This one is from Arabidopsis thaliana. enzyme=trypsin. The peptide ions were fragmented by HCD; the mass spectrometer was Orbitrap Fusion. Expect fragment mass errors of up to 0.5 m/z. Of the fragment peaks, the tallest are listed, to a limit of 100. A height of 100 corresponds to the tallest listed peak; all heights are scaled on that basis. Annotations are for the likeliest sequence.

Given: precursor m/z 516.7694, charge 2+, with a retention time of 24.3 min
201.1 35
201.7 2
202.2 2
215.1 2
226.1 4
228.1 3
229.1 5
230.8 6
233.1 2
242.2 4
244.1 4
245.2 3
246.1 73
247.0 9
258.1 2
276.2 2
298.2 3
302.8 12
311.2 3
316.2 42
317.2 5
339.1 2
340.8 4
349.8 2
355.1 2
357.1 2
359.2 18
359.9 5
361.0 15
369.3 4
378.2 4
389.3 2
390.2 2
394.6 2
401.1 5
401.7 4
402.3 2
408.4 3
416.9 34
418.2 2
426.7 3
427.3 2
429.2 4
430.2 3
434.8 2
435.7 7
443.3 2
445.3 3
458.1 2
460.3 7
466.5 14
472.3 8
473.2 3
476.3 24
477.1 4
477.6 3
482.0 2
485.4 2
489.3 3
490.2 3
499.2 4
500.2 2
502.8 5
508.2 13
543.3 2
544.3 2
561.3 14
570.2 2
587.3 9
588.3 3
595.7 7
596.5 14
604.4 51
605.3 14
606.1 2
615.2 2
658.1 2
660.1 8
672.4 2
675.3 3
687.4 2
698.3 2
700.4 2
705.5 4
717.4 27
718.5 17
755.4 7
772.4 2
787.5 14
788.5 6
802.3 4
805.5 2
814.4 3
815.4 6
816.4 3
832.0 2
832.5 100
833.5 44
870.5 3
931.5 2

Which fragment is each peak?
ion	m/z
y_7	832.5
y_2	246.1
y_5	604.4
y_7+i	833.5
b_3	316.2
b_2	201.1
y_7(2+)	416.9
y_6	717.4
y_4	476.3
y_6(2+)	359.2
y_5+i	605.3
y_8(2+)	466.5
b_7	787.5
y_5(2+)	302.8
y_5-NH3	587.3
y_7-NH3	815.4
b_7+i	788.5
y_4+i	477.1
b_4	429.2
y_7-H2O	814.4
y_5-NH3+i	588.3
y_7-NH3+i	816.4
b_3-H2O	298.2
b_6	672.4
y_6-NH3	700.4

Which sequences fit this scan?
  TVDIKDDAR (very high)

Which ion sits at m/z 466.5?
m/z: 466.5 | Ion: y_8(2+) | Description: the last 8 residues (VDIKDDAR), charge 2+

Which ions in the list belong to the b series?
b2, b3, b4, b6 and b7.

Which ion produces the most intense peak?
The ion at m/z 832.5 is y_7, corresponding to the last 7 residues (DIKDDAR), charge 1+.

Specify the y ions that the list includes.
y2, y4, y5, y6, y7 and y8.